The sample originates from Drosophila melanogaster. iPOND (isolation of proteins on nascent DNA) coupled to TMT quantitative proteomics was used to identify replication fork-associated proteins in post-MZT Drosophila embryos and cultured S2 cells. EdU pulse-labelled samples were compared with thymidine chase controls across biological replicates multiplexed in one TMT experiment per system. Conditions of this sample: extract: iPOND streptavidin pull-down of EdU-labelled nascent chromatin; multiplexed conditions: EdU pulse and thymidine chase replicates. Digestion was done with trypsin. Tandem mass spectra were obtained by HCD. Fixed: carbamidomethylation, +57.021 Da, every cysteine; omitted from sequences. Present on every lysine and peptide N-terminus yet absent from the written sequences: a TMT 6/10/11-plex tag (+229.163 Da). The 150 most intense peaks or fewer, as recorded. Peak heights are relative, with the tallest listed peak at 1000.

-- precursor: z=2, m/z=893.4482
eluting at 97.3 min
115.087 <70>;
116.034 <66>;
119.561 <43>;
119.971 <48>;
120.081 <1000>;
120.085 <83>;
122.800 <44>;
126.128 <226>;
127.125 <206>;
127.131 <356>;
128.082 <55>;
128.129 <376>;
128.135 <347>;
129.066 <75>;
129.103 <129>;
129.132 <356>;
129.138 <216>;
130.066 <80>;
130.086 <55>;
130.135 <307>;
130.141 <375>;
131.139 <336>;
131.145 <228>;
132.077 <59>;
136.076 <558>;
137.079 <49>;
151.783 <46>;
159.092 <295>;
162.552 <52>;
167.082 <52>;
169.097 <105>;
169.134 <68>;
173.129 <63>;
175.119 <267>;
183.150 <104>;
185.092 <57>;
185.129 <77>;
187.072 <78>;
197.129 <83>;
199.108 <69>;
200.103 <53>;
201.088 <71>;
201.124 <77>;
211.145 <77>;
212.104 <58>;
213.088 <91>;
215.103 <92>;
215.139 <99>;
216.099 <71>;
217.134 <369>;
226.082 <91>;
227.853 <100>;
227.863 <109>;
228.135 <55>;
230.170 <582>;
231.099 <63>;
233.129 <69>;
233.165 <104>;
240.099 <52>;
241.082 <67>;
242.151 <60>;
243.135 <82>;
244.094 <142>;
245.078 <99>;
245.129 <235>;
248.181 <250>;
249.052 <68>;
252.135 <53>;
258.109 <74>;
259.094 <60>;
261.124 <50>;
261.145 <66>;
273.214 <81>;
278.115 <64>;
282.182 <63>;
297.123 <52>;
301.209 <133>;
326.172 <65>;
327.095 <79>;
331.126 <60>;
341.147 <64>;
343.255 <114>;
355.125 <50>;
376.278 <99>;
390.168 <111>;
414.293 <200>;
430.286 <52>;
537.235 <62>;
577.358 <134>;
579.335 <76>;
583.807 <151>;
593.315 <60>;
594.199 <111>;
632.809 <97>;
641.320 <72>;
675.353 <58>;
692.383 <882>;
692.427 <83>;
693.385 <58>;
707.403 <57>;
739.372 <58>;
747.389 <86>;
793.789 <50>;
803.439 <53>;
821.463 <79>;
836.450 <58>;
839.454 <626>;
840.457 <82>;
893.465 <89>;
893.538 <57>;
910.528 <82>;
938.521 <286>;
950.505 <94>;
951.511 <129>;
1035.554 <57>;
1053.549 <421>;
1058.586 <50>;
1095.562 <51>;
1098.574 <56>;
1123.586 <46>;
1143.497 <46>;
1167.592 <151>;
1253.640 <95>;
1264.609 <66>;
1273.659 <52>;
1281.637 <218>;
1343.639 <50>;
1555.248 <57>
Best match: ALYDFVDNNPFIE (0.99)
Mods: only the fixed ones | Formula: C81[13C]4H121N16[15N]O25 | Theoretical neutral mass: 1784.8824 Da | Share of listed intensity explained: 53% | Bond coverage: 10 of 12 | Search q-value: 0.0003 | Source protein: GM14349p (anon-WO0153538.36, Q9VAC1) | Protein positions: 315-327 | Protein's organism: Drosophila melanogaster | Precursor neutral mass: 1784.882 Da
Fragment matches: 261.145 [y2] | 301.209 [b1] | 414.293 [b2] | 577.358 [b3] | 692.383 [b4] | 839.454 [b5] | 938.521 [b6] | 1053.549 [b7] | 1167.592 [b8] | 1281.637 [b9] | 243.135 [y2-H2O] | 1264.609 [b9-NH3] | 273.214 [a1] | 910.528 [a6] | 1253.640 [a9] | 120.081 [imm. F] | 136.076 [imm. Y] | 230.170 [intact tag] | 126.128 [reporter] | 127.125 [reporter] | 127.131 [reporter] | 128.129 [reporter] | 128.135 [reporter] | 129.132 [reporter] | 129.138 [reporter] | 130.135 [reporter] | 130.141 [reporter] | 131.139 [reporter] | 131.145 [reporter] | 137.079 [imm. Y isotope] | 693.385 [b4 isotope] | 840.457 [b5 isotope]